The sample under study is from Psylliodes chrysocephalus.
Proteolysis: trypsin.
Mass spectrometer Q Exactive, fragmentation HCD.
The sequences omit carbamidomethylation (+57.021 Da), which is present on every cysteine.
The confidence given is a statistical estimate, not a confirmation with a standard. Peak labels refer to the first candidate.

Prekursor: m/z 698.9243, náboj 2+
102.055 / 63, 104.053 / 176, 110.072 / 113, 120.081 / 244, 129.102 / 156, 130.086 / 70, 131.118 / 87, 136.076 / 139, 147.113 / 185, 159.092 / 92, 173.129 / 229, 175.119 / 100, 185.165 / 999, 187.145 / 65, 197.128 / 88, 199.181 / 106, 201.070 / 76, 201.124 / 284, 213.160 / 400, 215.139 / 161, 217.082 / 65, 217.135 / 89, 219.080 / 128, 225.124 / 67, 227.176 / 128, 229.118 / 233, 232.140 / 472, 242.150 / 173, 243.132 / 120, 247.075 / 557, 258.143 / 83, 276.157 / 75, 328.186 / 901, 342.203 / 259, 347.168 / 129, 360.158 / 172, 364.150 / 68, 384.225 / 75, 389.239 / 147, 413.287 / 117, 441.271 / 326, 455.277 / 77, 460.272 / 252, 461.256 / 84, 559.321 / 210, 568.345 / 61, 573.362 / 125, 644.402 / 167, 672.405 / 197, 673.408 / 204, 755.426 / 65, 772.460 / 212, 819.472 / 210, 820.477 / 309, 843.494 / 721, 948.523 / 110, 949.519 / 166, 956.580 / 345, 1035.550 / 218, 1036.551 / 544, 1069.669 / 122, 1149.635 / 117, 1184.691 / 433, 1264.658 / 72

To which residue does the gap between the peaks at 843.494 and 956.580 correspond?
It works out to 113.086, which fits leucine or isoleucine (L/I) (residue mass 113.084).

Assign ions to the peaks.
147.113 y1 +K; 276.157 y2 +E; 389.239 y3 +L; 460.272 y4 +A; 573.362 y5 +L; 644.402 y6 +A; 772.460 y7 +Q; 843.494 y8 +A; 956.580 y9 +L; 1069.669 y10 +L; 1184.691 y11 +D; 213.160 b2 +VI; 328.186 b3 +D; 441.271 b4 +L; 129.102 y1-H2O; 130.086 y1-NH3; 258.143 y2-H2O; 755.426 y7-NH3; 185.165 a2; 199.181 internal LL-CO; 201.124 internal ID-CO; 215.139 internal LE-CO; 225.124 internal LE-H2O; 227.176 internal LL; 229.118 internal ID; 243.132 internal LE; 342.203 internal IDL; 384.225 internal LAQA; 102.055 immonium E

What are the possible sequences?
VIDLLAQALALEK [high, 99%]
Apparently also in the isolation window: MDISEFLVLDGR [z=2] - 175.119 y1; 232.140 y2; 247.075 b2; 347.168 y3; 360.158 b3; 559.321 y5; 672.405 y6; 819.472 y7; 948.523 y8; 1035.550 y9